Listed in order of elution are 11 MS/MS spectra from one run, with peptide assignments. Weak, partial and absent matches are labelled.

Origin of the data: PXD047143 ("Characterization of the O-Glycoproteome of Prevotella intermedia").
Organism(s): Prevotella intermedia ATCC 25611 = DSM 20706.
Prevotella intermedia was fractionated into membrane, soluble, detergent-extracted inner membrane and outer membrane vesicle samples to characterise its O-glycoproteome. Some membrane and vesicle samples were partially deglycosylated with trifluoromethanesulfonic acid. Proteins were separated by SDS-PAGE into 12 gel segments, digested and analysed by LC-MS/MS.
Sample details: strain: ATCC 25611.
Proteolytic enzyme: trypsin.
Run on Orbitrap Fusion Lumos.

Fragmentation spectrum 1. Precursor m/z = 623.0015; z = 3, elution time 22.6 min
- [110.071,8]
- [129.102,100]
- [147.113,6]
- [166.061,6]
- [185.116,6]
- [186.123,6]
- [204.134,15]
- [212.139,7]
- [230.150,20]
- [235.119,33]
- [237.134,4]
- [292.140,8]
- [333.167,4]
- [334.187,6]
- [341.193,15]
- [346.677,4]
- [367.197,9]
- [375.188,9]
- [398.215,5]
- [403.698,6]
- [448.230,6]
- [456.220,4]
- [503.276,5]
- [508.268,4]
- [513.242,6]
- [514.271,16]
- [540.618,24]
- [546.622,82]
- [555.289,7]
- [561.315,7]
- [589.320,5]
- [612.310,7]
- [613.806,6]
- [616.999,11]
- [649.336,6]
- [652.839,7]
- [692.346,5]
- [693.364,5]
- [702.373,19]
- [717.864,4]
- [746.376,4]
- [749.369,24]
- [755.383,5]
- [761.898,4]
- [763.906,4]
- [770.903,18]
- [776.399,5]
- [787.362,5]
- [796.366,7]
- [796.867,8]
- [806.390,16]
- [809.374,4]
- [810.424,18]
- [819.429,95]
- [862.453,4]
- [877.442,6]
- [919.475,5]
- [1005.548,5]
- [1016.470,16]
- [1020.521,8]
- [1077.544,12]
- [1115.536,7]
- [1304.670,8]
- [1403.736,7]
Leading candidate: none found

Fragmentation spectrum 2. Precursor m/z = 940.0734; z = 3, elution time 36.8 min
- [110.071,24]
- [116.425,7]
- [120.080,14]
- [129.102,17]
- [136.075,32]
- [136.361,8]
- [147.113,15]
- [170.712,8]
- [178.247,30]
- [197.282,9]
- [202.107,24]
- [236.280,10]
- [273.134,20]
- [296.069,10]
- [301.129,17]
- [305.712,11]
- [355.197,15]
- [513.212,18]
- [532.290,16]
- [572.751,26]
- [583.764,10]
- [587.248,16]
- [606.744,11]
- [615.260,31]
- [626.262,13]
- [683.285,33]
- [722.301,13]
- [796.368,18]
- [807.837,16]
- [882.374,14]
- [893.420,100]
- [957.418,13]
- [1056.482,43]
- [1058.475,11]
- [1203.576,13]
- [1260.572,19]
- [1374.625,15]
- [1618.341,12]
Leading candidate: HYTNHSGNNFGVDNGFYPLGSC[Carbamidomethyl]TMK at M+1
Match probability: 0.95
Peaks accounted for:
* 110.071 = immonium H
* 120.080 = immonium F
* 129.102 = y_1-H2O
* 136.075 = immonium Y
* 147.113 = y_1
* 273.134 = a_2
* 301.129 = b_2
* 355.197 = PLGS internal
* 513.212 = b_9(2+)
* 606.744 = b_11-NH3(2+)
* 615.260 = b_11(2+)
* 626.262 = y_5
* 683.285 = y_6
* 722.301 = b_13(2+)
* 796.368 = y_7
* 807.837 = b_15(2+)
* 893.420 = y_8
* 1056.482 = y_9
* 1260.572 = y_11
* 1374.625 = y_12

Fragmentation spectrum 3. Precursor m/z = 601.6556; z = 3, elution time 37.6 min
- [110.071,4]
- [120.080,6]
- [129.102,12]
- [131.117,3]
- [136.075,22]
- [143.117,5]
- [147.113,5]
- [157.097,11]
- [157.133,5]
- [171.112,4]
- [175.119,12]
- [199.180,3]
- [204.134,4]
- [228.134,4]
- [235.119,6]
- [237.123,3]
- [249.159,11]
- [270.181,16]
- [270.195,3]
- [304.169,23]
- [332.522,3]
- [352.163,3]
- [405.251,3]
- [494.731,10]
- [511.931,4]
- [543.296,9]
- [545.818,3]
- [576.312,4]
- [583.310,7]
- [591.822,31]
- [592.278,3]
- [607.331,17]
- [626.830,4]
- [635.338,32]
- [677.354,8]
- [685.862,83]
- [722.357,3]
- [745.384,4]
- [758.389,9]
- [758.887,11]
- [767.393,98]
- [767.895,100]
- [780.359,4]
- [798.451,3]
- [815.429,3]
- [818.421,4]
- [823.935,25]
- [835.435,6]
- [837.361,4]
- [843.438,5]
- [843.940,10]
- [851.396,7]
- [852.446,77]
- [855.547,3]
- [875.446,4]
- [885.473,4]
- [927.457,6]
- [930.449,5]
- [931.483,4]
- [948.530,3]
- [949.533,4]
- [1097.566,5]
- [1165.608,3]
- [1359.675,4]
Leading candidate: no peptide assigned

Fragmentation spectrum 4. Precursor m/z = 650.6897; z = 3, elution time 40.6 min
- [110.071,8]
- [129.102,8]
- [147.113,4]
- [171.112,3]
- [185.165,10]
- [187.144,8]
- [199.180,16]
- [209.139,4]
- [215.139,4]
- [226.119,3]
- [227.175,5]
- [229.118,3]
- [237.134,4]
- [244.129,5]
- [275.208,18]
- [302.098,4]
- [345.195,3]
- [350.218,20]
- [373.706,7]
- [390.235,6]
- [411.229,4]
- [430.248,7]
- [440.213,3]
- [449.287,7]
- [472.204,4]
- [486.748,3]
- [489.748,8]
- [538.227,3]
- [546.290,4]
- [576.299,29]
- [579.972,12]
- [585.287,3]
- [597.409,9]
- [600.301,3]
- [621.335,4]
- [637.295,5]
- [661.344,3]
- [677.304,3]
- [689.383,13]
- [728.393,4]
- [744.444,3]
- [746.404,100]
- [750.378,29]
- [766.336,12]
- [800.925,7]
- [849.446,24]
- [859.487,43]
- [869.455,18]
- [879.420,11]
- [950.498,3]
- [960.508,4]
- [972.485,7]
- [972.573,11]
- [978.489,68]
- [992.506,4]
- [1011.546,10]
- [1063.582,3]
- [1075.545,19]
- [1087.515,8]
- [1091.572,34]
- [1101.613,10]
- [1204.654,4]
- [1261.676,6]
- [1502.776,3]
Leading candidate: VIHVGDEVELLGLGEDKK
Match probability: 0.99
Peaks accounted for:
* 110.071 = immonium H
* 129.102 = y_1-H2O
* 147.113 = y_1
* 171.112 = LG internal
* 185.165 = a_2
* 199.180 = LL-CO internal
* 209.139 = HV-CO internal
* 227.175 = LL internal
* 229.118 = EV internal
* 237.134 = HV internal
* 244.129 = DK internal
* 275.208 = y_2
* 302.098 = GDE internal
* 345.195 = y_6(2+)
* 350.218 = b_3
* 373.706 = y_7(2+)
* 390.235 = y_3
* 430.248 = y_8(2+)
* 449.287 = b_4
* 489.748 = b_9(2+)
* 546.290 = b_10(2+)
* 576.299 = y_5
* 579.972 = y_16(3+)
* 621.335 = b_6
* 689.383 = y_6
* 728.393 = y_7-H2O
* 746.404 = y_7
* 750.378 = b_7
* 800.925 = y_15(2+)
* 849.446 = b_8
* 859.487 = y_8
* 869.455 = y_16(2+)
* 950.498 = a_9
* 972.573 = y_9
* 978.489 = b_9
* 1063.582 = a_10
* 1091.572 = b_10
* 1101.613 = y_10
* 1204.654 = b_11
* 1261.676 = b_12

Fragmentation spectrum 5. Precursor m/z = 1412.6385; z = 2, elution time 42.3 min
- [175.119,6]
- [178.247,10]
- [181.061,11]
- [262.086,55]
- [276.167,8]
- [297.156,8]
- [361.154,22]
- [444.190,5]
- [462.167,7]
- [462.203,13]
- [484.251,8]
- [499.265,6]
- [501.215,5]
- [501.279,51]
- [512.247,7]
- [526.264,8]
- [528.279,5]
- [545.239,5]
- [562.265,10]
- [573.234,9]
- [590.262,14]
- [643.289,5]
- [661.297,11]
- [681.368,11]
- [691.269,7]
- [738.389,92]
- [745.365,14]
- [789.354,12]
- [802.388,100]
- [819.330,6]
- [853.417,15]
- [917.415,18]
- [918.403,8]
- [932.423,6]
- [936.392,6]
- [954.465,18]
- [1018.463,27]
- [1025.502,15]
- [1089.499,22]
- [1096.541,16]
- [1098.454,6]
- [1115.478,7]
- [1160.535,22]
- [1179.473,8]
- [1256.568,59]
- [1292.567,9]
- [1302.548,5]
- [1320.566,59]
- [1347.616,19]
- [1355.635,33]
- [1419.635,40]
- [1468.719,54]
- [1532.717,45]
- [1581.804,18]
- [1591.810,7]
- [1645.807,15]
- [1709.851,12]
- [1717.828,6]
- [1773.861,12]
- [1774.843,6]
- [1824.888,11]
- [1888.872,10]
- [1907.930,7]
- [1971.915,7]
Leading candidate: NMVTGAAQM[Dioxidation]DGAILVC[Carbamidomethyl]AATDGPM[Oxidation]PQTR
Match probability: 0.60
Also possible: NM[Dioxidation]VTGAAQMDGAILVC[Carbamidomethyl]AATDGPM[Oxidation]PQTR - 0.20
Too few site-determining ions to place the modification firmly.
Peaks accounted for, taking the likeliest candidate:
* 175.119 = y_1
* 276.167 = y_2
* 484.251 = y_4-NH3
* 501.279 = y_4
* 681.368 = y_6-CH4SO
* 738.389 = y_7-CH4SO
* 745.365 = y_6
* 802.388 = y_7
* 853.417 = y_8-CH4SO
* 917.415 = y_8
* 936.392 = b_9
* 954.465 = y_9-CH4SO
* 1018.463 = y_9
* 1025.502 = y_10-CH4SO
* 1089.499 = y_10
* 1096.541 = y_11-CH4SO
* 1160.535 = y_11
* 1179.473 = b_12
* 1256.568 = y_12-CH4SO
* 1292.567 = b_13
* 1302.548 = y_12-H2O
* 1320.566 = y_12
* 1355.635 = y_13-CH4SO
* 1419.635 = y_13
* 1468.719 = y_14-CH4SO
* 1532.717 = y_14
* 1581.804 = y_15-CH4SO
* 1645.807 = y_15
* 1773.861 = y_17
* 1824.888 = y_18-CH4SO

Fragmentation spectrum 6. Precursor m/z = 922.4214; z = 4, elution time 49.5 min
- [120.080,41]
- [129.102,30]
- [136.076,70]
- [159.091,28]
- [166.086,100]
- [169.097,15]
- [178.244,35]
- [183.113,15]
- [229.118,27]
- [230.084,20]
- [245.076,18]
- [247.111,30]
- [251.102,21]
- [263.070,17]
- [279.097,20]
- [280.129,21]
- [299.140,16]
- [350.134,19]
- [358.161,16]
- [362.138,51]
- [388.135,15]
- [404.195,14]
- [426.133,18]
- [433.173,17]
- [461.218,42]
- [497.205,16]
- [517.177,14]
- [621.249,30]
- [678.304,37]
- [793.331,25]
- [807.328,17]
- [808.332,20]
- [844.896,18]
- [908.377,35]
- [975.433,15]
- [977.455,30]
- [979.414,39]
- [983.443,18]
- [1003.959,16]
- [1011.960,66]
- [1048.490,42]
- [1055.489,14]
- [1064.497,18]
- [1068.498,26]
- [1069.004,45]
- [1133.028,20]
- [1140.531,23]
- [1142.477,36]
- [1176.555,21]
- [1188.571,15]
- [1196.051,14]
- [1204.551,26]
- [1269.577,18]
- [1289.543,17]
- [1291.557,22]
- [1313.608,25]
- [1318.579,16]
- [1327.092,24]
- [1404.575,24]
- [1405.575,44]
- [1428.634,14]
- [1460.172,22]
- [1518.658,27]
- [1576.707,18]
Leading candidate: VM[Oxidation]DYATAGDAWNFKGDKPAIIDFYATWC[Carbamidomethyl]GPC[Carbamidomethyl]K at M+2
Match probability: 0.90
Peaks accounted for:
* 120.080 = immonium F
* 129.102 = y_1-H2O
* 136.076 = immonium Y
* 159.091 = immonium W
* 183.113 = b_2-CH4SO
* 247.111 = b_2
* 350.134 = DYA internal
* 362.138 = b_3
* 404.195 = y_3
* 426.133 = M[Oxidation]DY internal
* 461.218 = y_4
* 497.205 = DFYA internal
* 621.249 = y_5
* 807.328 = y_6
* 808.332 = y_6 isotope
* 908.377 = y_7
* 979.414 = y_8
* 983.443 = b_18-H2O(2+)
* 1142.477 = y_9
* 1289.543 = y_10
* 1404.575 = y_11
* 1405.575 = y_11 isotope

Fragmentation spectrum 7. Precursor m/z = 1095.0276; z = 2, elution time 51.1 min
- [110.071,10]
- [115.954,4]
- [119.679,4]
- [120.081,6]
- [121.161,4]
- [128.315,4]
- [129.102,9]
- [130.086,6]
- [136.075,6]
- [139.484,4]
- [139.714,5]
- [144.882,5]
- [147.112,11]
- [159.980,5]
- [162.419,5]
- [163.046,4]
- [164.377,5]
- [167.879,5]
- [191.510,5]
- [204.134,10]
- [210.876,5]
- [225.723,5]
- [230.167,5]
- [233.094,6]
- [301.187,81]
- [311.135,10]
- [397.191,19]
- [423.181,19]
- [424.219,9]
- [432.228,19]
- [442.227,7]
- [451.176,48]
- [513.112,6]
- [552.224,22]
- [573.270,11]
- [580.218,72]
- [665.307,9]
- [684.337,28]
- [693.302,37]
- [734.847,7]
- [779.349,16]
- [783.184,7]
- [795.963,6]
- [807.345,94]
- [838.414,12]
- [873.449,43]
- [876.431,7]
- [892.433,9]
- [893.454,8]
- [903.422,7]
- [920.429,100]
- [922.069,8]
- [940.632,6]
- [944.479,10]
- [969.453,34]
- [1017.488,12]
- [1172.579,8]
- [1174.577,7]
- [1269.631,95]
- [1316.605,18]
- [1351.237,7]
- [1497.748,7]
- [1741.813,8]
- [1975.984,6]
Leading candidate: C[Pyro-carbamidomethyl]GLHEINLPPMAPGSSIMPGK
Match probability: 0.70
Peaks accounted for:
* 110.071 = immonium H
* 129.102 = y_1-H2O
* 130.086 = y_1-NH3
* 147.112 = y_1
* 204.134 = y_2
* 301.187 = y_3
* 397.191 = PPMA internal
* 423.181 = a_4
* 432.228 = y_4
* 442.227 = PGSSI internal
* 451.176 = b_4
* 552.224 = a_5
* 573.270 = PGSSIM internal
* 580.218 = b_5
* 665.307 = a_6
* 693.302 = b_6
* 779.349 = a_7
* 807.345 = b_7
* 873.449 = y_9
* 892.433 = a_8
* 920.429 = b_8
* 944.479 = y_10
* 1017.488 = b_9
* 1172.579 = y_12
* 1269.631 = y_13
* 1316.605 = b_12

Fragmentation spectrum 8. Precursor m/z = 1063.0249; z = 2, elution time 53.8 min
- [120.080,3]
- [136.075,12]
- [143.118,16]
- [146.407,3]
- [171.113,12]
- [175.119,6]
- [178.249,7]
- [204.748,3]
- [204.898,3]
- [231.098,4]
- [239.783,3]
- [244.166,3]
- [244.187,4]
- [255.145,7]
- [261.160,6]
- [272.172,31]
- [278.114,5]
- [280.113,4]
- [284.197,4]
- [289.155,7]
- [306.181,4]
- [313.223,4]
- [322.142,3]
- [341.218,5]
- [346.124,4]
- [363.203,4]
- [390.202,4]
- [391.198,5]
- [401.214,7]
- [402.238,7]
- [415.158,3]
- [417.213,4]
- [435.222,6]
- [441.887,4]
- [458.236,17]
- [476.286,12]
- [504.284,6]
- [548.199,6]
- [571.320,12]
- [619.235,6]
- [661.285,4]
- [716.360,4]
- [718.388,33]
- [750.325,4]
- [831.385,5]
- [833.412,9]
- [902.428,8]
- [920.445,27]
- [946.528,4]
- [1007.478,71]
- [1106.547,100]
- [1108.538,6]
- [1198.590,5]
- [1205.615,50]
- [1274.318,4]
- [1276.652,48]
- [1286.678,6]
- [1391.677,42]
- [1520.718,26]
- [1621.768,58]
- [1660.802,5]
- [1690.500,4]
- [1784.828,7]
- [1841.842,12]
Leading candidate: unknown

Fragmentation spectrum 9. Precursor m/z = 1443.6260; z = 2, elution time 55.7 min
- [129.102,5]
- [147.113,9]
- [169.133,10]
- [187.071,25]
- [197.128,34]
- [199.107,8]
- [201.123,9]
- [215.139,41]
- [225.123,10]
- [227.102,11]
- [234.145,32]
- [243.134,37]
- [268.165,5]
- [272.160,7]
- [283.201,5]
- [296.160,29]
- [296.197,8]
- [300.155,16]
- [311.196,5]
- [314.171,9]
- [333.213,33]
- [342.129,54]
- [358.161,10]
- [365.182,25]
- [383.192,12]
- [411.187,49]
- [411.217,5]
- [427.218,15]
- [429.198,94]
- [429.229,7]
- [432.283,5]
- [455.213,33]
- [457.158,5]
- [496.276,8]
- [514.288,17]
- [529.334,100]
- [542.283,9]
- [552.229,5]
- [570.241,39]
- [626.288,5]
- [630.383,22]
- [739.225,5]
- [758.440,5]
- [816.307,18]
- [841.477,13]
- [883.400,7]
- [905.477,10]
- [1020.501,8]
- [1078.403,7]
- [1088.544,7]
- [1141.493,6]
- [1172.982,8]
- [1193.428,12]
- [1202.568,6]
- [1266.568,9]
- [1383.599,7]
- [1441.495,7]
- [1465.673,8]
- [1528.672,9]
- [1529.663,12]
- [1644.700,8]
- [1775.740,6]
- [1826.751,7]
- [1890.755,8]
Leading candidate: EIADIPEDIDMDFDDMDM[Oxidation]QTPVVSK at M+1
Match probability: 0.99
Peaks accounted for:
* 129.102 = y_1-H2O
* 147.113 = y_1
* 169.133 = PV-CO internal
* 187.071 = AD internal
* 197.128 = PV internal
* 199.107 = TP internal
* 215.139 = a_2
* 225.123 = b_2-H2O
* 227.102 = PE internal
* 234.145 = y_2
* 243.134 = b_2
* 296.160 = b_3-H2O
* 296.197 = PVV internal
* 300.155 = IAD internal
* 314.171 = b_3
* 333.213 = y_3
* 342.129 = PED internal
* 358.161 = EDI internal
* 411.187 = b_4-H2O
* 429.198 = b_4
* 432.283 = y_4
* 455.213 = DIPE internal
* 514.288 = a_5
* 529.334 = y_5
* 542.283 = b_5
* 570.241 = PEDID internal
* 630.383 = y_6
* 758.440 = y_7
* 841.477 = y_8-CH4SO
* 883.400 = b_8
* 905.477 = y_8
* 1020.501 = y_9
* 1202.568 = y_11-CH4SO
* 1266.568 = y_11
* 1528.672 = y_13
* 1529.663 = y_13 isotope

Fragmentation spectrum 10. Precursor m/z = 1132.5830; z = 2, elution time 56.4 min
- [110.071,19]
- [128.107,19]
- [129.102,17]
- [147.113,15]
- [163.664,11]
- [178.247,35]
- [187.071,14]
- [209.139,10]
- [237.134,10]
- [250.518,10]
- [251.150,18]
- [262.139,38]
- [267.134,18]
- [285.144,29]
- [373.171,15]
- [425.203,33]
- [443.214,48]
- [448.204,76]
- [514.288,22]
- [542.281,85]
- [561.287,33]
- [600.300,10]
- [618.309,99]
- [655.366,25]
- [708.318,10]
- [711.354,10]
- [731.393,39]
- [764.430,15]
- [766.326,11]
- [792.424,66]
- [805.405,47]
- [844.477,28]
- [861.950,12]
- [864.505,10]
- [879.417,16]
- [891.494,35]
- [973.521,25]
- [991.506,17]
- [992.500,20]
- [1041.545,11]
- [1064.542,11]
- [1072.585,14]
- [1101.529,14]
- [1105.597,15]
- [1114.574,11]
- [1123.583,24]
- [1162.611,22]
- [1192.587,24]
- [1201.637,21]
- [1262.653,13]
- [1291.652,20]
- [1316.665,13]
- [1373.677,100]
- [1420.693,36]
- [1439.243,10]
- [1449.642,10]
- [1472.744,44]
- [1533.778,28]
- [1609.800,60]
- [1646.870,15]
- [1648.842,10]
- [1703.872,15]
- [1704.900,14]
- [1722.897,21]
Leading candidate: [Acetyl]-IETGVIHVGDEVELLGLGEDK
Match probability: 0.85
Peaks accounted for:
* 110.071 = immonium H
* 128.107 = a_1
* 129.102 = y_1-H2O
* 147.113 = y_1
* 187.071 = GE internal
* 209.139 = HV-CO internal
* 237.134 = HV internal
* 251.150 = IH internal
* 262.139 = y_2
* 267.134 = b_2-H2O
* 285.144 = b_2
* 373.171 = y_3-H2O
* 425.203 = b_4-H2O
* 443.214 = b_4
* 448.204 = y_4
* 514.288 = a_5
* 542.281 = b_5
* 561.287 = y_5
* 600.300 = y_6-H2O
* 618.309 = y_6
* 655.366 = b_6
* 731.393 = y_7
* 764.430 = a_7
* 792.424 = b_7
* 805.405 = y_15(2+)
* 844.477 = y_8
* 861.950 = y_16(2+)
* 891.494 = b_8
* 973.521 = y_9
* 1072.585 = y_10
* 1123.583 = p-H2O(2+)
* 1192.587 = b_11
* 1201.637 = y_11
* 1291.652 = b_12
* 1316.665 = y_12
* 1373.677 = y_13
* 1420.693 = b_13
* 1472.744 = y_14
* 1533.778 = b_14
* 1609.800 = y_15
* 1646.870 = b_15
* 1703.872 = b_16
* 1722.897 = y_16

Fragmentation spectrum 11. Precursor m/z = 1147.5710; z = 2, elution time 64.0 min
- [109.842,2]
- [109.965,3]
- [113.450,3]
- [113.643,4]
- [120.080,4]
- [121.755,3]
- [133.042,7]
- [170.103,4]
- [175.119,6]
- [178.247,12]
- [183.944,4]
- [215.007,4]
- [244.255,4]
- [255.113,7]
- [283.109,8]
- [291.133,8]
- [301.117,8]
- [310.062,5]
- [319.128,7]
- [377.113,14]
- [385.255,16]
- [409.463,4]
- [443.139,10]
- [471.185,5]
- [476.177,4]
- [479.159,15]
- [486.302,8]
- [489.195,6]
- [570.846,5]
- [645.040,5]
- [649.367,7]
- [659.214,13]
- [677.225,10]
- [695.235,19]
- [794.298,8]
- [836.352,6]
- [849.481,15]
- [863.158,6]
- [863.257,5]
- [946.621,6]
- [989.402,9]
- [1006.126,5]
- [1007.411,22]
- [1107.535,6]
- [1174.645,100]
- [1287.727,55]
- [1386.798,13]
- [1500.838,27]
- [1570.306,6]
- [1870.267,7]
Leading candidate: [Acetyl]-EFC[Carbamidomethyl]TDVNVLPIDSIYTPIR
Match probability: 0.85
Peaks accounted for:
* 120.080 = immonium F
* 133.042 = immonium C(cam)
* 175.119 = y_1
* 291.133 = a_2
* 301.117 = b_2-H2O
* 319.128 = b_2
* 377.113 = C[Carbamidomethyl]TD internal
* 385.255 = y_3
* 476.177 = C[Carbamidomethyl]TDV internal
* 479.159 = b_3
* 486.302 = y_4
* 649.367 = y_5
* 677.225 = b_5-H2O
* 695.235 = b_5
* 794.298 = b_6
* 849.481 = y_7
* 989.402 = b_8-H2O
* 1007.411 = b_8
* 1174.645 = y_10
* 1287.727 = y_11
* 1386.798 = y_12
* 1500.838 = y_13